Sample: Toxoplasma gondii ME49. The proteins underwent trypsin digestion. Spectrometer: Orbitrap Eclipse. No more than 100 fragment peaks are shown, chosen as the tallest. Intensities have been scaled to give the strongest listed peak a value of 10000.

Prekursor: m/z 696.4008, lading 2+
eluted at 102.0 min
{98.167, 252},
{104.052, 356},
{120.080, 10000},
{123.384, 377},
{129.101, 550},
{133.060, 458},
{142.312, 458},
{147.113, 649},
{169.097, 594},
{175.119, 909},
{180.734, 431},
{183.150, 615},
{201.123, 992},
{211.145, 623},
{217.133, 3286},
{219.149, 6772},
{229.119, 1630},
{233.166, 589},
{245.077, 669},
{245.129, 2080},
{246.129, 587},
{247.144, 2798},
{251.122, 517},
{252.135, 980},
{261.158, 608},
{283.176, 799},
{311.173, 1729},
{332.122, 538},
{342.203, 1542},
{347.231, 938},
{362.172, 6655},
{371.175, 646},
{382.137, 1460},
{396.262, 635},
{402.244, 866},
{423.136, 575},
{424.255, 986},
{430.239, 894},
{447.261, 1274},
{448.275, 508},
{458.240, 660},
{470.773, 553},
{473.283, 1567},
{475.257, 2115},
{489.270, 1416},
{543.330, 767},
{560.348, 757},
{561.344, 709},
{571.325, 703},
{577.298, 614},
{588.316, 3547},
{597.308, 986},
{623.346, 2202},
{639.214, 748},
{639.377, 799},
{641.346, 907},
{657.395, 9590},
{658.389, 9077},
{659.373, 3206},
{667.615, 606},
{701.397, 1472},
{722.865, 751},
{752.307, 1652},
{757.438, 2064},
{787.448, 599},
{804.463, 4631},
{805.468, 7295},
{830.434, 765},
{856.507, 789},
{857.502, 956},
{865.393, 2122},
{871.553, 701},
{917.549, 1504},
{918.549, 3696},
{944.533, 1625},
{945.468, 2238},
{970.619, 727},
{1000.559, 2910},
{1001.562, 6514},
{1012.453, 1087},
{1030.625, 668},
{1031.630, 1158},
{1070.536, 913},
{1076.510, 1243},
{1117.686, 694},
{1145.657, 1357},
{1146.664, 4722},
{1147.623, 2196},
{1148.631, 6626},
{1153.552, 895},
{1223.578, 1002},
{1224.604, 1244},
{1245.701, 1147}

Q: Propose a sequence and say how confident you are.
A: FVDLLFPGGVLSK (99%)

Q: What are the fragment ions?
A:
m/z 120.080: imm(F)
m/z 129.101: y1-H2O
m/z 147.113: y1
m/z 219.149: a2
m/z 247.144: b2
m/z 311.173: internal-PGGV
m/z 342.203: internal-DLL
m/z 347.231: y3
m/z 362.172: b3
m/z 424.255: internal-PGGVL
m/z 447.261: a4
m/z 475.257: b4
m/z 489.270: internal-DLLF
m/z 560.348: y6
m/z 639.377: y7-H2O
m/z 657.395: y7
m/z 804.463: y8
m/z 917.549: y9
m/z 1030.625: y10
m/z 1145.657: y11
m/z 1245.701: b12

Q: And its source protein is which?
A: Nucleoporin FG repeat region protein (TGME49_313430, S8EXW7), residues 2939 to 2951.

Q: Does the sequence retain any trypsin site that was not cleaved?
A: Zero missed sites.

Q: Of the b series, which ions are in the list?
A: b2, b3, b4 and b12.